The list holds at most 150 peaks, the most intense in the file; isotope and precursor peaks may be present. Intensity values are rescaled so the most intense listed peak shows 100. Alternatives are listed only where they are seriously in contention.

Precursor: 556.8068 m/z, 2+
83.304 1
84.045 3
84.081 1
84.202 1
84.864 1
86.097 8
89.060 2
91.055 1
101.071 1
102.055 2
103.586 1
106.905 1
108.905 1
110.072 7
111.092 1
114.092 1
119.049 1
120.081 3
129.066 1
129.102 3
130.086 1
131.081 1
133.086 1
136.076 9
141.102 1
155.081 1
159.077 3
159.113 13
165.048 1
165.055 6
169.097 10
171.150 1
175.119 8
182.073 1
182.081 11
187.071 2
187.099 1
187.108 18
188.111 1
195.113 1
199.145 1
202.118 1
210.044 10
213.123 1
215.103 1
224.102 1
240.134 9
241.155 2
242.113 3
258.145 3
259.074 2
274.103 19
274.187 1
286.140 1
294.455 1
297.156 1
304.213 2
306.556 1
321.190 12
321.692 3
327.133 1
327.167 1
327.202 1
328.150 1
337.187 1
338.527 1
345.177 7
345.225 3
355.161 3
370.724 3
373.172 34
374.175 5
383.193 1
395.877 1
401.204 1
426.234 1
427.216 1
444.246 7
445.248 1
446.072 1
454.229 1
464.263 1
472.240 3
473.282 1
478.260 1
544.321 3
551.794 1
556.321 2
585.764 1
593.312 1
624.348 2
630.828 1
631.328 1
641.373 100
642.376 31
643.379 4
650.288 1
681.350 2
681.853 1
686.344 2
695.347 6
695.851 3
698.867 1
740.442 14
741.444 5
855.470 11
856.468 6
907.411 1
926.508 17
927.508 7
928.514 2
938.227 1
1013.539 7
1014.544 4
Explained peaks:
ion	m/z
y1 +R	175.119
y2 +V	274.187
y3 +A	345.225
y4 +Q	473.282
y5 +A	544.321
y6 +P	641.373
y6++	321.190
y7 +V	740.442
y7++	370.724
y8 +D	855.470
y9 +A	926.508
y10 +S	1013.539
b2 +VS	187.108
b3 +A	258.145
b4 +D	373.172
b5 +V	472.240
y6-NH3	624.348
b2-H2O	169.097
b3-H2O	240.134
b4-H2O	355.161
b5-H2O	454.229
a2	159.113
a4	345.177
a5	444.246
int. SA-CO	131.081
int. SA	159.077
int. AD	187.071
int. DV	215.103
int. SAD	274.103
int. ADV	286.140
int. PAQ	297.156
int. ADVP	383.193
Q-NH3 immonium	84.045
Q immonium	101.071
b2 iso1	188.111
y6++ iso1	321.692
b4 iso1	374.175
a5 iso1	445.248
y6 iso1	642.376
y6 iso2	643.379
y7 iso1	741.444
y8 iso1	856.468
y9 iso1	927.508
y9 iso2	928.514
y10 iso1	1014.544
Match: VSADVPAQAVR (prob. 99%)
Elemental formula: C47H81N15O16 | Calculated mass: 1111.5986 Da | Precursor error: +0.4 ppm | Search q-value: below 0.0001 | From protein: Copper chaperone (copZ, Q0K5J5)

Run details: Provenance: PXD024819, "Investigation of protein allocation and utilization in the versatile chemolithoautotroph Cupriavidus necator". The sample derives from Cupriavidus necator H16. Experimental condition: strain: H16 (DSM 428); genome: GCA_000009285.2; material: whole cells; setting: chemostat steady state; medium: minimal medium, ammonium limitation (fructose carbon source); dilution rate: 0.20 per hour. The digestion used trypsin. Fragmentation was carried out by HCD, with Q Exactive HF as the instrument.